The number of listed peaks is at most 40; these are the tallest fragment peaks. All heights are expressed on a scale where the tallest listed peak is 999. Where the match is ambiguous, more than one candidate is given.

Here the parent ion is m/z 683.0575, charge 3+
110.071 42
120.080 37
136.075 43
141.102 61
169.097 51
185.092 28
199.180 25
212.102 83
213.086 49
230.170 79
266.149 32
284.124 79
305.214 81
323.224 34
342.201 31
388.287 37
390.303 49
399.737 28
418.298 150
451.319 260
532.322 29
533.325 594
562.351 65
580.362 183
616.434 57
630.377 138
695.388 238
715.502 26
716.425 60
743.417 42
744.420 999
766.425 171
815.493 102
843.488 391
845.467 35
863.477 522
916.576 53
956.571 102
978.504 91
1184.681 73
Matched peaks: 451.319 = y1, 580.362 = y2, 695.388 = y3, 766.425 = y4, 863.477 = y5, 978.504 = y6, 418.298 = b1, 533.325 = b2, 630.377 = b3, 744.420 = b4, 843.488 = b5, 956.571 = b6, 1184.681 = b8, 562.351 = y2-H2O, 845.467 = y5-H2O, 390.303 = a1, 716.425 = a4, 815.493 = a5, 141.102 = int(PA-CO), 169.097 = int(PA), 185.092 = int(DP-CO), 212.102 = int(PN), 213.086 = int(DP), 284.124 = int(DPA), 342.201 = int(LLD), 305.214 = whole tag
Putative peptide: (+304.21)-IDPNVLLDPADEK(+304.21), 99%
Modifications: a TMTpro tag on the N-terminus and a TMTpro tag on K13; Intensity explained: 89%; Protein match: RNA polymerase II-associated factor 1 homolog (Paf1, Q8K2T8); Taxon: Mus musculus; Stretches of unproven order: none

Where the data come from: Organism(s): Mus musculus. For digestion, trypsin was used. Mass spectrometer: Orbitrap Fusion Lumos.